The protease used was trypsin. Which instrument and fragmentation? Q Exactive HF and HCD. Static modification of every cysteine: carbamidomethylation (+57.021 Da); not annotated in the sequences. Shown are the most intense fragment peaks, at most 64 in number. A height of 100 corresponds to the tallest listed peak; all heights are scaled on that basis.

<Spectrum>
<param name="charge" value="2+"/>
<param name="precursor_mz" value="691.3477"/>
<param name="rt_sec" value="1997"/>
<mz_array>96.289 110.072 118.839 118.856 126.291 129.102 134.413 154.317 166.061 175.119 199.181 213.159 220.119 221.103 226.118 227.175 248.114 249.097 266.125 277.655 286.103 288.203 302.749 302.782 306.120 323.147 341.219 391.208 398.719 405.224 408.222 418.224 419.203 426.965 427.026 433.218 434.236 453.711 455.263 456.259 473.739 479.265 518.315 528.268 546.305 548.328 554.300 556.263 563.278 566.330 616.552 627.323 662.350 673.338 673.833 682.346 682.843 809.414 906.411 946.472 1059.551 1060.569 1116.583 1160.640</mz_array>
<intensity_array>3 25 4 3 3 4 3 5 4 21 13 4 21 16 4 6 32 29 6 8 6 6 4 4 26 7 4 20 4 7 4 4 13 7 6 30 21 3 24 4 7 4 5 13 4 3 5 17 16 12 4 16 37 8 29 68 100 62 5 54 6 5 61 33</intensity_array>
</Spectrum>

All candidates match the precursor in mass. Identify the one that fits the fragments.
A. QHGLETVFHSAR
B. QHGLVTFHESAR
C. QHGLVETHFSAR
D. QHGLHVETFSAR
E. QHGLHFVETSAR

(E)
Match counts for b and y ions: 8 for A, 8 for B, 8 for C, 9 for D and 12 for E.

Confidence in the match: 0.90
Ions assigned:
m/z 175.119: y1+
m/z 434.236: y4+
m/z 563.278: y5+
m/z 662.350: y6+
m/z 809.414: y7+
m/z 946.472: y8+
m/z 473.739: y8++
m/z 1059.551: y9+
m/z 1116.583: y10+
m/z 627.323: y11++
m/z 266.125: b2+
m/z 323.147: b3+
m/z 248.114: b2-H2O+
m/z 249.097: b2-NH3+
m/z 306.120: b3-NH3+
m/z 418.224: b4-H2O+
m/z 419.203: b4-NH3+
m/z 556.263: b5-NH3+
m/z 682.346: prec-H2O++
m/z 682.843: prec-NH3++
m/z 110.072: imm H